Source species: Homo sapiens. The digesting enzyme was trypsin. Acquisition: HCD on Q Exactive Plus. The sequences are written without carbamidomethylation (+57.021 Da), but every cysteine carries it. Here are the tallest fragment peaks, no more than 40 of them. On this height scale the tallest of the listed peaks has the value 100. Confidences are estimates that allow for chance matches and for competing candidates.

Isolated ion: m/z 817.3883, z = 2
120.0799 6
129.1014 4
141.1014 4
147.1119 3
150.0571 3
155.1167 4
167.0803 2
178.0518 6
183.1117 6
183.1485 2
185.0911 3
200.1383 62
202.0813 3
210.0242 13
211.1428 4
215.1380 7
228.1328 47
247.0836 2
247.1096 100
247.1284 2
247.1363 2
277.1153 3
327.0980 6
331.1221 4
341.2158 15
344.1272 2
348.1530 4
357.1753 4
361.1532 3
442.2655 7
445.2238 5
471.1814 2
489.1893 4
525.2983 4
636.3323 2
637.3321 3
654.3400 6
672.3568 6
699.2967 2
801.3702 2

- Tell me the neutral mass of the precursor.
  It is 1632.762 Da, since (m/z − 1.00728) × 2 gives that value.

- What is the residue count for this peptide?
  Number of residues: 15.

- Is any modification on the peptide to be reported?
  No.

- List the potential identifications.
  NIITTELNSATDNPM
P(correct): 0.99
Other possibilities: n/a

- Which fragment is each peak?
  y1 (150.0571), a2 (200.1383), int. NS (202.0813), int. IT (215.1380), b2 (228.1328), y2 (247.1096), int. TDN (331.1221), b3 (341.2158), y3-NH3 (344.1272), int. ELN (357.1753), y3 (361.1532), b4 (442.2655), int. ITTE (445.2238), b5-H2O (525.2983), b6-H2O (654.3400), b6 (672.3568)

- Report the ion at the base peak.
  That peak, m/z 247.1096, is y2: the last 2 residues (PM), charge 1+.

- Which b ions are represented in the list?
  b2, b3, b4 and b6.